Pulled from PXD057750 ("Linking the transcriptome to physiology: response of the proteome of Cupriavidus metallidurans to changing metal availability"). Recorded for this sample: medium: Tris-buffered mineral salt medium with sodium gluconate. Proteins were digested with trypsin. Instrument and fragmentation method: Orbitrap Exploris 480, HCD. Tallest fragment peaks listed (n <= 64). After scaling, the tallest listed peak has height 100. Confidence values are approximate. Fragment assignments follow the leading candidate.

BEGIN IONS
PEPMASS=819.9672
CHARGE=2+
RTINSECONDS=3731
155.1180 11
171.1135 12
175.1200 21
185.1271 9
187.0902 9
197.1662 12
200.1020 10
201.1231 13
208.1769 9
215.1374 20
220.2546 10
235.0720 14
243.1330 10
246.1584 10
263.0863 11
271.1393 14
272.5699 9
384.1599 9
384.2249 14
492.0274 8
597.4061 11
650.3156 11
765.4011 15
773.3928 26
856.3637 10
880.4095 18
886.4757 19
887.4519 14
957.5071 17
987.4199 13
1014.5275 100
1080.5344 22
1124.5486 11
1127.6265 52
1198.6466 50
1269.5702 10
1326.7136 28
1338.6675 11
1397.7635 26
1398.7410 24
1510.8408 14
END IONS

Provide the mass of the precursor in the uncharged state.
The m/z less the proton mass (1.00728), all multiplied by 2, is 1637.920 Da.

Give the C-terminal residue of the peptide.
Arginine (R).

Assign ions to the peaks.
175.1200: y1 | 773.3928: y7 | 886.4757: y8 | 957.5071: y9 | 1014.5275: y10 | 1127.6265: y11 | 1198.6466: y12 | 1326.7136: y13 | 1397.7635: y14 | 1510.8408: y15 | 171.1135: internal LG | 185.1271: internal LA | 200.1020: internal AQ | 271.1393: internal AQA | 384.2249: internal LAQA

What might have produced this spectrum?
* KLAQALGALGVQQGER (very strong, 99%)